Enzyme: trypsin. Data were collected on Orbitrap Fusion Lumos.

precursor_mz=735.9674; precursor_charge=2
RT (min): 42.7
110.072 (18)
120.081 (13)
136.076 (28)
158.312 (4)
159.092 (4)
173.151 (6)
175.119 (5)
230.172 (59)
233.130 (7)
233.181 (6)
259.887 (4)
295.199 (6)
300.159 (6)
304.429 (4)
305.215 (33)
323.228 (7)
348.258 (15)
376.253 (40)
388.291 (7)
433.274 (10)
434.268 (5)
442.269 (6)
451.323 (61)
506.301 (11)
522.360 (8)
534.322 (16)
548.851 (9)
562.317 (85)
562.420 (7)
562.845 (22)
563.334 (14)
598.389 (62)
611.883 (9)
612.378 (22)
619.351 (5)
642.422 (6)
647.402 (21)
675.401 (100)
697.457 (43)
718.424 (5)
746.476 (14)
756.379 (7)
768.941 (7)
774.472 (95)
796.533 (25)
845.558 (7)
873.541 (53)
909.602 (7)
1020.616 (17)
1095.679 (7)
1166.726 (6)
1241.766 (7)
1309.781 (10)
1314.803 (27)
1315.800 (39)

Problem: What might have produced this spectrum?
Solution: (+304.21)-AGEIVVFK(+304.21)
How sure: 99%

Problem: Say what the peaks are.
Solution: {"imm F": 120.081, "int GEI": 300.159, "intact tag": 305.215, "a1": 348.258, "b1": 376.253, "b2": 433.274, "y1": 451.323, "a3": 534.322, "b3": 562.317, "y2": 598.389, "b4": 675.401, "y3": 697.457, "a5": 746.476, "b5": 774.472, "y4": 796.533, "b6": 873.541, "y5": 909.602, "b7": 1020.616, "y7": 1095.679}